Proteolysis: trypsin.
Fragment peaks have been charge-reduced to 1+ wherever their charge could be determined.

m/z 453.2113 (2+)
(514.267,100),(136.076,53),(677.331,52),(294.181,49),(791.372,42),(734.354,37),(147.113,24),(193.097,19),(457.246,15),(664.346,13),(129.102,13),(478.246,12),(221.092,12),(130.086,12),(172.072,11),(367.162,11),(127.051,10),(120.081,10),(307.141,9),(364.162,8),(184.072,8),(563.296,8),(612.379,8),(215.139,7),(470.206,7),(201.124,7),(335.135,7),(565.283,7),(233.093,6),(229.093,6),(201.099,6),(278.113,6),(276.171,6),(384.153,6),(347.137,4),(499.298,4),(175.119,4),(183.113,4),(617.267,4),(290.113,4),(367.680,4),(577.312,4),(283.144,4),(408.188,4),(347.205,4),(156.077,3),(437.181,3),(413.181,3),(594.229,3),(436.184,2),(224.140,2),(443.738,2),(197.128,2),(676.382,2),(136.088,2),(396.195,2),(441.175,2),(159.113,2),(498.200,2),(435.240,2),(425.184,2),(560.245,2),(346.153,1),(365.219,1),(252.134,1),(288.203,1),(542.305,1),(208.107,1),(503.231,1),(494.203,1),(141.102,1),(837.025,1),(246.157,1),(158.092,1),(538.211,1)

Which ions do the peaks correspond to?
147.113 is y1+ +K | 294.181 is y2+ +F | 457.246 is y3+ +Y | 514.267 is y4+ +G | 677.331 is y5+ +Y | 734.354 is y6+ +G | 367.680 is y6++ | 791.372 is y7+ +G | 396.195 is y7++ | 172.072 is b3+ +GGG | 229.093 is b4+ +G | 129.102 is y1-H2O+ | 130.086 is y1-NH3+ | 276.171 is y2-H2O+ | 594.229 is b7-H2O+ | 201.099 is a4+ | 193.097 is internal GY-CO | 221.092 is internal GY | 278.113 is internal GGY | 335.135 is internal GGGY | 384.153 is internal YGY | 441.175 is internal GYGY | 120.081 is immonium F | 136.076 is immonium Y

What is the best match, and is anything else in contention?
GGGGYGYFK (0.99)